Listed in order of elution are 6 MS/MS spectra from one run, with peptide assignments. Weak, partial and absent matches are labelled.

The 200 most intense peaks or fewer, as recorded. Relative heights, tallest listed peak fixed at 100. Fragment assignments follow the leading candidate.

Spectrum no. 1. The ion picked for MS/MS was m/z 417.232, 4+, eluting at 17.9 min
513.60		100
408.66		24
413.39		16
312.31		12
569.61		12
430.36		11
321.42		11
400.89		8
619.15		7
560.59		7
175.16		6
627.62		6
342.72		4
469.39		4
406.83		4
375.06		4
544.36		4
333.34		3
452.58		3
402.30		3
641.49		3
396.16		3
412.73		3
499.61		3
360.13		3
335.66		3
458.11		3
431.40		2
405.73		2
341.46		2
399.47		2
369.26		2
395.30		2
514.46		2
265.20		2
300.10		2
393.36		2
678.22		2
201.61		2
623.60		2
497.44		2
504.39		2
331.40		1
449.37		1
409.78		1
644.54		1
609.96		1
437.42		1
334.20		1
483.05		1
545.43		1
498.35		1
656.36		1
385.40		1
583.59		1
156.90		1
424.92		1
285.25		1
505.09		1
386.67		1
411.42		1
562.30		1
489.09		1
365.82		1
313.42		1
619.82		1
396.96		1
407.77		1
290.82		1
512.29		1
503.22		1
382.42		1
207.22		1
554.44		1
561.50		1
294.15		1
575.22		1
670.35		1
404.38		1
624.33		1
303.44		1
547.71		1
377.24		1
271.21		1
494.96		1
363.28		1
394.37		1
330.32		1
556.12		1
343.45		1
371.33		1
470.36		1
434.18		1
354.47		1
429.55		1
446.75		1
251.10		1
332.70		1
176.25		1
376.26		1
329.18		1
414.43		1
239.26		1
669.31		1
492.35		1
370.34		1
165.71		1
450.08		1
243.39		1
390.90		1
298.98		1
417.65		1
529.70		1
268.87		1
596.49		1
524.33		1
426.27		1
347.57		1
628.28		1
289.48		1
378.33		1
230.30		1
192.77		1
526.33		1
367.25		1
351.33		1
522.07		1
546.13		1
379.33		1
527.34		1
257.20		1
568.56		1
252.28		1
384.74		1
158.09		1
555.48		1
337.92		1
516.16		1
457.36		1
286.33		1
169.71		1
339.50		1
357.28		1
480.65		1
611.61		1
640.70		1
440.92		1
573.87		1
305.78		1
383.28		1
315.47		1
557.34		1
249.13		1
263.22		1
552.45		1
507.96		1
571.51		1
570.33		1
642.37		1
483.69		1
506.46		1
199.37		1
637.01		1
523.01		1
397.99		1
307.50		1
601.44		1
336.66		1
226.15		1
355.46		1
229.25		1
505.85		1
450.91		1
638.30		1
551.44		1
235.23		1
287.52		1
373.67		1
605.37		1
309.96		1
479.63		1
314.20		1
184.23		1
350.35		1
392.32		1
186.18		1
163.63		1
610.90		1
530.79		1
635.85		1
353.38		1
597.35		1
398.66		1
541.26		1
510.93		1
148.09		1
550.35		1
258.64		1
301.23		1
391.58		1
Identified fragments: 513.60 [b7^2+] | 413.39 [y3] | 312.31 [y2] | 569.61 [y9^2+] | 430.36 [b2] | 321.42 [y5^2+] | 175.16 [y1] | 627.62 [b9^2+] | 544.36 [y4] | 402.30 [a2] | 641.49 [y5] | 431.40 [b2 isotope] | 395.30 [y3-18] | 545.43 [y4 isotope] | 414.43 [y3 isotope] | 642.37 [y5 isotope]
Sequence: (tmt)-TVVDRPQPMTHR (firm)
Theoretical neutral mass: 1664.8983 Da
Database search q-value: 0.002
Observed mass: 1664.899 Da

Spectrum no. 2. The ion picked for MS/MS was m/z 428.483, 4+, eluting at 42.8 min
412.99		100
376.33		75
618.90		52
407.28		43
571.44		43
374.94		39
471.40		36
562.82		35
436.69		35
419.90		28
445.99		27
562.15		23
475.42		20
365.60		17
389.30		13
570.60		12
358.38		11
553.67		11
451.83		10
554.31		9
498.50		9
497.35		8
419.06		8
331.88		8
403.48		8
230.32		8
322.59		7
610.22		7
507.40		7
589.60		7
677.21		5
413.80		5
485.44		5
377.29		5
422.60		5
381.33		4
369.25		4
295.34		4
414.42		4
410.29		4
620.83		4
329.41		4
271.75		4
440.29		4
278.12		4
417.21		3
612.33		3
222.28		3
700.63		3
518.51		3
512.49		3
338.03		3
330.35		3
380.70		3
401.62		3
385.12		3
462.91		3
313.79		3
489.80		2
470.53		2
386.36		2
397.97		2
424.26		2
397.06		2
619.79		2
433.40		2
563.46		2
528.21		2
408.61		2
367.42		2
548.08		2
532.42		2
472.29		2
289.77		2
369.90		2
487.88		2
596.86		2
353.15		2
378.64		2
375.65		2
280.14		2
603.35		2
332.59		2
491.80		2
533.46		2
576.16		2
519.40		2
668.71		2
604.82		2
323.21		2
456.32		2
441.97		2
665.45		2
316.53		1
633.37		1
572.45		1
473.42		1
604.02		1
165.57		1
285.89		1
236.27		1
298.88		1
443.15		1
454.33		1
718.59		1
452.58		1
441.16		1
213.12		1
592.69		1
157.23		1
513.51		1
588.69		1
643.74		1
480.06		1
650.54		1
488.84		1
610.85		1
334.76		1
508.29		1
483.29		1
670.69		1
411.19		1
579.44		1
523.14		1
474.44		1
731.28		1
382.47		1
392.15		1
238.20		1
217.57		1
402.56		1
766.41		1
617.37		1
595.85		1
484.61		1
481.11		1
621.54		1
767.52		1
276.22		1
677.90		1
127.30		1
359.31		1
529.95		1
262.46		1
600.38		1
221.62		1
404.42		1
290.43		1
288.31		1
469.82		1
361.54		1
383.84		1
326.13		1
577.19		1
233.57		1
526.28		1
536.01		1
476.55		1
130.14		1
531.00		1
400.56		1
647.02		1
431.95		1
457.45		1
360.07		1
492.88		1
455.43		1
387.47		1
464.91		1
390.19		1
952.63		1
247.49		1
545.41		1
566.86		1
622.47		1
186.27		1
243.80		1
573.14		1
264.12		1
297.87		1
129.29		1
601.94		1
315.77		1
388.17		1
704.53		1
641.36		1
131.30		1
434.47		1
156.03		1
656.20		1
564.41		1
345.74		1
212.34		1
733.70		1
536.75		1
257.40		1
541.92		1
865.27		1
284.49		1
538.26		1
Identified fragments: 376.33 [y1] | 618.90 [b8^2+] | 571.44 [y7^2+ or y3-18] | 471.40 [b2] | 562.15 [b7^2+] | 475.42 [y2] | 570.60 [b3] | 358.38 [b1 or y1-18] | 498.50 [y6-18^2+] | 497.35 [b6^2+] | 507.40 [y6^2+] | 589.60 [y3] | 377.29 [y1 isotope] | 433.40 [b5^2+] | 472.29 [b2 isotope] | 476.55 [y2 isotope]
Sequence: (tmt)-QLVQEQENVK(tmt) + a calcium ion in place of two protons (+37.947 Da) (site open) (good)
Observed mass: 1709.903 Da

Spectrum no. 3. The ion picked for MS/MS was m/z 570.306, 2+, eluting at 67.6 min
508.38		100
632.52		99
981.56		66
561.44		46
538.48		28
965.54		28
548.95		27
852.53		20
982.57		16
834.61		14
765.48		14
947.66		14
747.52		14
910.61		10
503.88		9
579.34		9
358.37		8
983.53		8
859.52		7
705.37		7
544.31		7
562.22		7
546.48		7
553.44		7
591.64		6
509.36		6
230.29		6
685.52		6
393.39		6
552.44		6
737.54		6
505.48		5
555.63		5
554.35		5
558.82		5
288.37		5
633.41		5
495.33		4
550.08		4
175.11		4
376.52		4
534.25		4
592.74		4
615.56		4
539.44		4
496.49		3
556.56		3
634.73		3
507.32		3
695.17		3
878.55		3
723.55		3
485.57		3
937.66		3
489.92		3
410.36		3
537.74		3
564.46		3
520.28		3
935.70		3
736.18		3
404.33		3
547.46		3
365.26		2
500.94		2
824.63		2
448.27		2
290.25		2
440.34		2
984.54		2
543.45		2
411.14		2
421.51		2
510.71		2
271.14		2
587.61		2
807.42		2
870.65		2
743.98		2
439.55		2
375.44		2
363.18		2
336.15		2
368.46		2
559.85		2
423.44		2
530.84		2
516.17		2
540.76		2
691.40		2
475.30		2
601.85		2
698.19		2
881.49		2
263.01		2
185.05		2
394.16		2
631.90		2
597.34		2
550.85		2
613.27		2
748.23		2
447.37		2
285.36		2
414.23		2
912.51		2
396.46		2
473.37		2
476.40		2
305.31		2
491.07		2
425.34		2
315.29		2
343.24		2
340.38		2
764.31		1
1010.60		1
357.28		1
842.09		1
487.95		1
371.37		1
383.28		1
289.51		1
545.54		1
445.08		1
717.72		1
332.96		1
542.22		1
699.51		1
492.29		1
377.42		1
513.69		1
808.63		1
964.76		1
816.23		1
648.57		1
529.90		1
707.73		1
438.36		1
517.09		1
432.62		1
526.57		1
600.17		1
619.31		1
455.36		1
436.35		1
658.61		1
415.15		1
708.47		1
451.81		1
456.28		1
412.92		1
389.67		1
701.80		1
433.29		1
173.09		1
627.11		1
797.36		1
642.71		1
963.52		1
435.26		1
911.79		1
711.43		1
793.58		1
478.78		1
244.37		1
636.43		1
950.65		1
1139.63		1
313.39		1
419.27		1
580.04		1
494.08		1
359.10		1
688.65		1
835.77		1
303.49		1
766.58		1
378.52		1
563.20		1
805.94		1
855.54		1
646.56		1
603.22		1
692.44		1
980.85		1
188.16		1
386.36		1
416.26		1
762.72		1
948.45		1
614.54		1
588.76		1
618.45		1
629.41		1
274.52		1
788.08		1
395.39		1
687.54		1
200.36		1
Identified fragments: 508.38 [b2] | 632.52 [y5] | 965.54 [b6] | 852.53 [b5] | 834.61 [b5-18] | 765.48 [b4] | 947.66 [b6-18] | 747.52 [y6] | 579.34 [b3] | 358.37 [y3-17] | 509.36 [b2 isotope] | 393.39 [b1] | 288.37 [y2] | 633.41 [y5 isotope] | 543.45 [y4-18] | 375.44 [y3] | 835.77 [b5-18 isotope] | 766.58 [b4 isotope]
Sequence: (tmt)-YDAWSLR (firm)
Theoretical neutral mass: 1138.5974 Da
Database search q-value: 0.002
Observed mass: 1138.597 Da

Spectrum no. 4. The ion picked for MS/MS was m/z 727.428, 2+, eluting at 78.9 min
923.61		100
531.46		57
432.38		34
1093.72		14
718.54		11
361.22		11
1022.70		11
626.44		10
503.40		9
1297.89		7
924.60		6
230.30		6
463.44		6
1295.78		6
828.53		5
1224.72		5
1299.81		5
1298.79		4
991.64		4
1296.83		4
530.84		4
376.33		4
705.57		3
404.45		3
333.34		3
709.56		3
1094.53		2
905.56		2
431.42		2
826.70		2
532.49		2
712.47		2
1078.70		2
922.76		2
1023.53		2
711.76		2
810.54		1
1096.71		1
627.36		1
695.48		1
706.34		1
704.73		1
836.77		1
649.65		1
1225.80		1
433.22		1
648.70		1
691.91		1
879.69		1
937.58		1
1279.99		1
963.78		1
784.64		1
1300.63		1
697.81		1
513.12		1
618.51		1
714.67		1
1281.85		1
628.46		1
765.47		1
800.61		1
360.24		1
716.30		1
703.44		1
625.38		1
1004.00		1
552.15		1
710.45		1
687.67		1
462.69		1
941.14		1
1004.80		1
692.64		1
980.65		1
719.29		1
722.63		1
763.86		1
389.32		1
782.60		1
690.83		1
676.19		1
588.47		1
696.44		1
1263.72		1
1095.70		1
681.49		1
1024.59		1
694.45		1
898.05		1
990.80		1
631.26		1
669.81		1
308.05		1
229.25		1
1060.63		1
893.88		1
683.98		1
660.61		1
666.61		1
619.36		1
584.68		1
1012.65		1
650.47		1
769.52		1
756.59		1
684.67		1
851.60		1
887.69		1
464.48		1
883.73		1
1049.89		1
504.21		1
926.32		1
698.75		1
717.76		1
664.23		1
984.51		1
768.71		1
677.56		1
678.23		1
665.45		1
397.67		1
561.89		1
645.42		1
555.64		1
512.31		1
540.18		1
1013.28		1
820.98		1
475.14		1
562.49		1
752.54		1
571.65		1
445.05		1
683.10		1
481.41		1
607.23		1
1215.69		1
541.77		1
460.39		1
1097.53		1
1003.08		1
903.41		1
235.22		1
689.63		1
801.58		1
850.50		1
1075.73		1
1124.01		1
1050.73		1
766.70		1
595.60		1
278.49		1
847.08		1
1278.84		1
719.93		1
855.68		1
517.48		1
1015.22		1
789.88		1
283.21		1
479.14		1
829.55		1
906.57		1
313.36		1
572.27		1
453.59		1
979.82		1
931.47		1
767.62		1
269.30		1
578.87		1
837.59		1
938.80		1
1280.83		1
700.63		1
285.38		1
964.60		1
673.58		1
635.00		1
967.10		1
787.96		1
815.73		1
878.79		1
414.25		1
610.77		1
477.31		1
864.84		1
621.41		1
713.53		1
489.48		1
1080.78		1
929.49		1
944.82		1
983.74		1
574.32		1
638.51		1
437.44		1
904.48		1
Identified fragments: 923.61 [y6] | 531.46 [b3] | 432.38 [b2] | 1093.72 [y8] | 718.54 [parent-18^2+] | 361.22 [b1] | 1022.70 [y7] | 626.44 [y3] | 503.40 [a3] | 924.60 [y6 isotope] | 463.44 [y2] | 828.53 [b6] | 991.64 [b7] | 376.33 [y1] | 404.45 [a2] | 333.34 [a1] | 1094.53 [y8 isotope] | 905.56 [y6-18] | 826.70 [y5] | 532.49 [b3 isotope] | 1023.53 [y7 isotope] | 627.36 [y3 isotope] | 433.22 [b2 isotope] | 464.48 [y2 isotope] | 829.55 [b6 isotope] | 906.57 [y6-18 isotope]
Sequence: (tmt)-MAVPTVYSK(tmt) (firm)
Theoretical neutral mass: 1452.8416 Da
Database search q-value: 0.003
Observed mass: 1452.841 Da

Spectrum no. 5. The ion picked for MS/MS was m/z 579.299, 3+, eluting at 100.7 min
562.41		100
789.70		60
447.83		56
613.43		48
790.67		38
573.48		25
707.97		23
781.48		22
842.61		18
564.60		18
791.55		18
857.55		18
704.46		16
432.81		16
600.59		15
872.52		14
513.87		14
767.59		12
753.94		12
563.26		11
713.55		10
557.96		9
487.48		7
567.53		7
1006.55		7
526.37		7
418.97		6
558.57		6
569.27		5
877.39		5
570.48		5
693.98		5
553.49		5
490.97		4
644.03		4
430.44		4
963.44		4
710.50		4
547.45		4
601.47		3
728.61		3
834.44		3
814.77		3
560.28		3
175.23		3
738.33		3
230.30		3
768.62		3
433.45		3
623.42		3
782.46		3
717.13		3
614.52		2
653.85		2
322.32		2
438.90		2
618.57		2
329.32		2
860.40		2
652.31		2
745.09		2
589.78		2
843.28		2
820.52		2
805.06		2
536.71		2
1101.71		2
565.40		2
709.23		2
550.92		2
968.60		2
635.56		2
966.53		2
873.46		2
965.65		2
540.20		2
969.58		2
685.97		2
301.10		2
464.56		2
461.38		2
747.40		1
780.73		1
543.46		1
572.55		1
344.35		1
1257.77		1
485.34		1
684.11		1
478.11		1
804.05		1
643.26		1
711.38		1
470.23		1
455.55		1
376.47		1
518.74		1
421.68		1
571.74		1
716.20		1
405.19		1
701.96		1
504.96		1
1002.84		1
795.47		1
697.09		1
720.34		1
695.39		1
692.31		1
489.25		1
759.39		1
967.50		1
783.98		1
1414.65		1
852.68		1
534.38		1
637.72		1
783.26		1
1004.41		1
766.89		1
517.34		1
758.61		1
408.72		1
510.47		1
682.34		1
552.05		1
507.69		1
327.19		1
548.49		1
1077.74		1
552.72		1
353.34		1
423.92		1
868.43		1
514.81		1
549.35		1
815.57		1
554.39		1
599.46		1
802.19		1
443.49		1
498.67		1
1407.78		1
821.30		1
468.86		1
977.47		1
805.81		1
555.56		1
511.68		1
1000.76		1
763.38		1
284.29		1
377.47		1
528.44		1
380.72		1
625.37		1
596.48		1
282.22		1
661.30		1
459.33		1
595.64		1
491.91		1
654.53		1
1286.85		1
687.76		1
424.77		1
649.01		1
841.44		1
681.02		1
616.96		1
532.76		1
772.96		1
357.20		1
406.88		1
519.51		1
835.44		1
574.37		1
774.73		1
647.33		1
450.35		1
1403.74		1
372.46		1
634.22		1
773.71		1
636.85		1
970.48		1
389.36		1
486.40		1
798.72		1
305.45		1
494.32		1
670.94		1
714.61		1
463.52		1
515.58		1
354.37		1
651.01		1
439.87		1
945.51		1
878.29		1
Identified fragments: none
Sequence: no confident match
Observed mass: 1734.875 Da

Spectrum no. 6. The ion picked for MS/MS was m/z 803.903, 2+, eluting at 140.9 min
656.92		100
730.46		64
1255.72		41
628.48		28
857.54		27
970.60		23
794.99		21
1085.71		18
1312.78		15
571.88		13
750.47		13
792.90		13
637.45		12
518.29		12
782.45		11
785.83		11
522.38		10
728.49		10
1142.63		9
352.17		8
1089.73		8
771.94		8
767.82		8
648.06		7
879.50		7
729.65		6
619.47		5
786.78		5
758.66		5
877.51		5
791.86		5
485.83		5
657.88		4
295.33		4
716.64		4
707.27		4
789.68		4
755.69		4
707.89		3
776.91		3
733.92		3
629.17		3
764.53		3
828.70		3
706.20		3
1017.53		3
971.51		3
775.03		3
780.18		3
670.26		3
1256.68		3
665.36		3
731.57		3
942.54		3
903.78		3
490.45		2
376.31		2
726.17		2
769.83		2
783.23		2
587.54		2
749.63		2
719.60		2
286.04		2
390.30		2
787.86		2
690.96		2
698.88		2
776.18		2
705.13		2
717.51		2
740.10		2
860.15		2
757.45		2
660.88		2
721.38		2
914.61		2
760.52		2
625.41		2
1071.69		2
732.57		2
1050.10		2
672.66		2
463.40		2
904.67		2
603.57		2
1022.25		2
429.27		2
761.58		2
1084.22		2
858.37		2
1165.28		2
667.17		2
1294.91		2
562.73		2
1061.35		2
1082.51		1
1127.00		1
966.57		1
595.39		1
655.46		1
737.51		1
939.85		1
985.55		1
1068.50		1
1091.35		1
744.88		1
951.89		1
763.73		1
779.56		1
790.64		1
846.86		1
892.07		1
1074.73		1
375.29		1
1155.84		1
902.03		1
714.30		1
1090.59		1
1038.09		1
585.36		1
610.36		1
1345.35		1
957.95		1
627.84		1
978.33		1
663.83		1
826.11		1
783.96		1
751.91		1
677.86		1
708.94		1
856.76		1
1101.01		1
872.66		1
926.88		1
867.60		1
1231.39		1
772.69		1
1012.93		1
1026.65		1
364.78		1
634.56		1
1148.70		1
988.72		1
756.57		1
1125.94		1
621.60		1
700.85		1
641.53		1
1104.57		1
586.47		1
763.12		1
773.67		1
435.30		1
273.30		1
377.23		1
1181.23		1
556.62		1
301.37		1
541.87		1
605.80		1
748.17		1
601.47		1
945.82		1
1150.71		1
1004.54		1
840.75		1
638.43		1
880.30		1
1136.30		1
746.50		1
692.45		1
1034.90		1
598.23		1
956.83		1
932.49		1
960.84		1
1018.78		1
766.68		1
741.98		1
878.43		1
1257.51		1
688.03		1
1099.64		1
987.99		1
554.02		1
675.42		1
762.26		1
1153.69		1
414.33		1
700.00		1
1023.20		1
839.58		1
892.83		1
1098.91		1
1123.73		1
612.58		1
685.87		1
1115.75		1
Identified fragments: 1255.72 [b9] | 857.54 [b5] | 970.60 [b6] | 794.99 [parent-18^2+] | 1085.71 [b7] | 1312.78 [b10] | 750.47 [y7] | 637.45 [y6] | 518.29 [b2] | 522.38 [y5] | 728.49 [b4] | 1142.63 [b8] | 352.17 [y3] | 1089.73 [y10] | 879.50 [y8] | 295.33 [y2] | 971.51 [b6 isotope] | 1256.68 [b9 isotope] | 490.45 [a2] | 587.54 [a3] | 390.30 [b1] | 858.37 [b5 isotope] | 1090.59 [y10 isotope] | 638.43 [y6 isotope] | 880.30 [y8 isotope]
Sequence: (tmt)-C(cam)QPLELDGLGFE (firm)
Theoretical neutral mass: 1605.7911 Da
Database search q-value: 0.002
Observed mass: 1605.791 Da

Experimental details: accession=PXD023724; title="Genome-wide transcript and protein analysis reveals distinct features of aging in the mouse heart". Source organism: Mus musculus. Cross-sectional aging study of hearts from genetically diverse Diversity Outbred mice at 6, 12 and 18 months of age, combining transcriptome and TMT proteome data to find age-related changes and genetic loci modulating them. Ten mice of mixed age and sex were labelled per TMT 10-plex batch, and each batch was fractionated. Conditions of this sample: strain: Diversity Outbred; material: heart; mixed in run: 10 mice of ages 6, 12 and 18 months, both sexes. Peptides were generated by digestion with trypsin. The peptide ions were fragmented by CID; the mass spectrometer was Orbitrap Fusion. Fragment masses are of low resolution, good to about 0.5 m/z.